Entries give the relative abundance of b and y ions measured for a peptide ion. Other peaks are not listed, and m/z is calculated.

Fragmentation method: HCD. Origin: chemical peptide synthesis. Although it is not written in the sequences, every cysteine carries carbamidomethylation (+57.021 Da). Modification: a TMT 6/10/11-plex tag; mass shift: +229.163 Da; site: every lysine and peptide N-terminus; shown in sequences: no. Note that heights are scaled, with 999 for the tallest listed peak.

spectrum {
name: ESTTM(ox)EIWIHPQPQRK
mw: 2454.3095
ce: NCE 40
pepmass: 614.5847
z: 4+
Peak m/z	abundance	ion
178.1305	10	y2+++
253.1676	10	y4+++
328.2047	10	y6+++
330.7213	20	y3++
359.2128	100	b1
373.8910	60	y7+++
376.2757	380	y1
443.2770	20	y5++
446.2448	70	b2
491.8034	999	y6++
547.2925	170	b3
560.3329	559	y7++
616.8749	240	y8++
648.3402	320	b4
709.9146	370	y9++
757.4882	130	y4
766.4566	90	y10++
795.3756	150	b5
830.9779	30	y11++
885.5468	40	y5
924.4182	310	b6
982.5995	500	y6
1037.5022	110	b7
1119.6584	50	y7
1223.5815	30	b8
}

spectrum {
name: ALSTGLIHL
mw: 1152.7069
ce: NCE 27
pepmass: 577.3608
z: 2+
Peak m/z	abundance	ion
269.1608	999	y2
301.2073	20	b1
382.2449	90	y3
414.2914	20	b2
501.3234	20	b3
511.8134	849	b8++
602.3711	20	b4
659.3926	100	b5
772.4766	360	b6
885.5607	699	b7
}

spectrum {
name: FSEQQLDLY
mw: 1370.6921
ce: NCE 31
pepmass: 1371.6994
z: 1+
Peak m/z	abundance	ion
377.2386	110	b1
464.2707	100	b2
593.3132	260	b3
721.3718	300	b4
849.4304	509	b5
962.5145	240	b6
1077.5414	999	b7
1190.6255	210	b8
}

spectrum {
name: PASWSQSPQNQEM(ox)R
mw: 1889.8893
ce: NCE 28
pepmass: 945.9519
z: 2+
Peak m/z	abundance	ion
175.1190	666	y1
322.1544	666	y2
398.2601	999	b2
485.2921	999	b3
671.3714	666	b4
758.4034	333	b5
886.4620	666	b6
918.4098	666	y7
973.4941	999	b7
}

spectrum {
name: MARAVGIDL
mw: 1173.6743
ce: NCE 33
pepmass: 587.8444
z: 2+
Peak m/z	abundance	ion
247.1288	20	y2
464.7836	20	b7++
522.2971	270	b8++
587.3399	140	y6
588.3489	999	b3
}

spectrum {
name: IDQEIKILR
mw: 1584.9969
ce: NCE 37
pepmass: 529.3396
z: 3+
Peak m/z	abundance	ion
175.1190	979	y1
288.2030	130	y2
343.2543	150	b1
401.2871	140	y3
436.3181	220	y5++
458.2812	959	b2
500.8394	60	y6++
564.8687	839	y7++
586.3398	280	b3
593.3658	999	b6++
622.3822	310	y8++
649.9078	619	b7++
706.4499	619	b8++
758.5450	70	y4
828.4664	140	b5
1000.6716	50	y6
1243.7572	80	y8
}

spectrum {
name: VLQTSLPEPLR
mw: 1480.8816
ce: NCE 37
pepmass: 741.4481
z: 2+
Peak m/z	abundance	ion
175.1190	789	y1
288.2030	40	y2
329.2386	929	b1
385.2558	999	y3
442.3227	500	b2
514.2984	20	y4
570.3813	380	b3
611.3511	380	y5
671.4290	250	b4
724.4352	120	y6
758.4610	569	b5
811.4672	210	y7
871.5450	589	b6
912.5149	350	y8
1040.5735	370	y9
1097.6404	470	b8
1153.6576	859	y10
1307.7772	140	b10
}

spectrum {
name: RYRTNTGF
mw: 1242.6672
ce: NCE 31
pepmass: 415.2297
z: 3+
Peak m/z	abundance	ion
166.0863	999	y1
193.6393	92	b1++
223.1077	355	y2
275.1710	158	b2++
353.2215	53	b3++
403.7454	92	b4++
460.7668	223	b5++
511.2906	302	b6++
539.8014	552	b7++
695.3471	26	y6
858.4105	92	y7
}